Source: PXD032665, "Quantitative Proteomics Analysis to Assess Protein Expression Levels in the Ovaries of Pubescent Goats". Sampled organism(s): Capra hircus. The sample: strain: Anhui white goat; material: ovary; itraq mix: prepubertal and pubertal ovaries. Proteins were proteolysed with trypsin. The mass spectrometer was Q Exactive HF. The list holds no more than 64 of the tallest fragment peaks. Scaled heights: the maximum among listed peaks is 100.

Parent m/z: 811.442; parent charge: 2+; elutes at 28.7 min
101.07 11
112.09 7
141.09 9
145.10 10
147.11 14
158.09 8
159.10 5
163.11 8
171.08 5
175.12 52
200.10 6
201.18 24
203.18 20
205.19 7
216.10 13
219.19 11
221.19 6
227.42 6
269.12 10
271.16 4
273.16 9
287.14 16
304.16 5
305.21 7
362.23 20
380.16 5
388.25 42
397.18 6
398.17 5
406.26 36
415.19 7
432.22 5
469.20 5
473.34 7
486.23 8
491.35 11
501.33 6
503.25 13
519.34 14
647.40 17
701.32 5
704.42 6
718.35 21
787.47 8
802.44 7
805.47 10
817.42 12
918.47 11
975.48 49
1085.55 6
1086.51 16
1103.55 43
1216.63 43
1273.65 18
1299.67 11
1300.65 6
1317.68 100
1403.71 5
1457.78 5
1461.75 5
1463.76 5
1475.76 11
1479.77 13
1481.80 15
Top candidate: (itraq8)-TLQGTVSQAQER (0.99)
Modified residues: an iTRAQ 8-plex tag on the N-terminus
Calculated monoisotopic mass: 1620.8738 Da
Share of listed intensity explained: 53%
Cleavages seen: 10 of 11
Residues the ladder does not order: S7-Q8
Matched peaks: 175.12 = y1+ +R, 304.16 = y2+ +E, 432.22 = y3+ +Q, 503.25 = y4+ +A, 718.35 = y6+ +SQ, 817.42 = y7+ +V, 918.47 = y8+ +T, 975.48 = y9+ +G, 1103.55 = y10+ +Q, 1216.63 = y11+ +L, 406.26 = b1+ +(itraq8)-T, 519.34 = b2+ +L, 647.40 = b3+ +Q, 704.42 = b4+ +G, 805.47 = b5+ +T, 158.09 = y1-NH3+, 287.14 = y2-NH3+, 415.19 = y3-NH3+, 486.23 = y4-NH3+, 701.32 = y6-NH3+, 1085.55 = y10-H2O+, 1086.51 = y10-NH3+, 501.33 = b2-H2O+, 787.47 = b5-H2O+, 491.35 = a2+, 802.44 = parent-H2O++, 200.10 = QA internal, 216.10 = SQ internal, 101.07 = immonium Q, 112.09 = immonium R-NH3, 305.21 = whole tag